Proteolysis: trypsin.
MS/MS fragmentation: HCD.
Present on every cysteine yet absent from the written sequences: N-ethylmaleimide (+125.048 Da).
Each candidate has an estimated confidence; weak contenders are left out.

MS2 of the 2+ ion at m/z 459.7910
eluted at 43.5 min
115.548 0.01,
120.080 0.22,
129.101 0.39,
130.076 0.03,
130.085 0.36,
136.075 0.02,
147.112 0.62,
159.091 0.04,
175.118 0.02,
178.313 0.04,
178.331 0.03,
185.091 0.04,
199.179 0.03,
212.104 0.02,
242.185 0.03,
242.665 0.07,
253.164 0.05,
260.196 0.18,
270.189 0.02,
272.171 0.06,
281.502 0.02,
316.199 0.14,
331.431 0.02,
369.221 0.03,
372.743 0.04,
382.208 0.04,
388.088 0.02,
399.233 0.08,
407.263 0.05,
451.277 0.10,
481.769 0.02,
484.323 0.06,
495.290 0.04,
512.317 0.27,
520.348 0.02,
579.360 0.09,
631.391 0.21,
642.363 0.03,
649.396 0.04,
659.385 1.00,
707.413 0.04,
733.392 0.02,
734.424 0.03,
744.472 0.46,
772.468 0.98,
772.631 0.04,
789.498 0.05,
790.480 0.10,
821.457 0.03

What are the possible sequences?
LREIFLK - high

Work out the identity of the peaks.
y1 at 147.112, y2 at 260.196, y3 at 407.263, y4 at 520.348, y5 at 649.396, b2 at 270.189, b3 at 399.233, b4 at 512.317, b5 at 659.385, b6 at 772.468, y1-H2O at 129.101, y1-NH3 at 130.085, y2-H2O at 242.185, b2-NH3 at 253.164, b3-NH3 at 382.208, b4-NH3 at 495.290, b5-NH3 at 642.363, a4 at 484.323, a5 at 631.391, a6 at 744.472, parent-NH3 2+ at 451.277, F immonium at 120.080

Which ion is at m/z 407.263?
Identity of m/z 407.263: y3 - the last 3 residues (FLK), charge 1+.